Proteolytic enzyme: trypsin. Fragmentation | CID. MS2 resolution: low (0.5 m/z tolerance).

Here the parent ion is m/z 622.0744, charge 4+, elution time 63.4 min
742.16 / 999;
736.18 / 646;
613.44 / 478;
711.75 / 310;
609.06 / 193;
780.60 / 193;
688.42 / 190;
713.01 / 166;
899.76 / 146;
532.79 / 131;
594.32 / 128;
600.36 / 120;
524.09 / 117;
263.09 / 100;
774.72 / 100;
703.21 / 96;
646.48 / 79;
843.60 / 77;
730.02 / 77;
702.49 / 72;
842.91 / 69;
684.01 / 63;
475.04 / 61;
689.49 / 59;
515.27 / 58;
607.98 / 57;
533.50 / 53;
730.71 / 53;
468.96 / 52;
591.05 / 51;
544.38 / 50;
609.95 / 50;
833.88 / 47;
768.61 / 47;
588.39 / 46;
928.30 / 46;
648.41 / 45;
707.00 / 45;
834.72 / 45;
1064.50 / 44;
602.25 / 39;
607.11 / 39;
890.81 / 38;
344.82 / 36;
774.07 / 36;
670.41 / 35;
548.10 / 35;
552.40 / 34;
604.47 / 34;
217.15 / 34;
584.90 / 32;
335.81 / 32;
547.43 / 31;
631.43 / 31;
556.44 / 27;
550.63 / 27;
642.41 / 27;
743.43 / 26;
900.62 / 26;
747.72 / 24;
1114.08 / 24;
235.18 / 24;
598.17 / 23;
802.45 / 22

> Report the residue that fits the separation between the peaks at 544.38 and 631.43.
Peak-to-peak difference 87.05; matches serine (S), residue mass 87.03.

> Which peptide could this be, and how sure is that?
FDSSLDRNEPFKFTLGSGQVIK
Reliability: 0.99

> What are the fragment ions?
263.09 = b2 | 532.79 = b9^2 | 544.38 = y5 | 600.36 = b15^3 | 631.43 = y6 | 670.41 = y7-18 | 688.42 = y7 | 689.49 = y7+i | 711.75 = y13^2 | 713.01 = y19^3 | 742.16 = y20^3 | 780.60 = b21^3 | 842.91 = b14^2 | 899.76 = b15^2 | 1064.50 = b9

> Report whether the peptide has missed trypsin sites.
2 skipped, after R7 and K12.

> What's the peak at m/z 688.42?
m/z 688.42 is assigned as y7, that is, the last 7 residues (GSGQVIK), charge 1+.

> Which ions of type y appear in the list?
y5, y6, y7, y13, y19 and y20.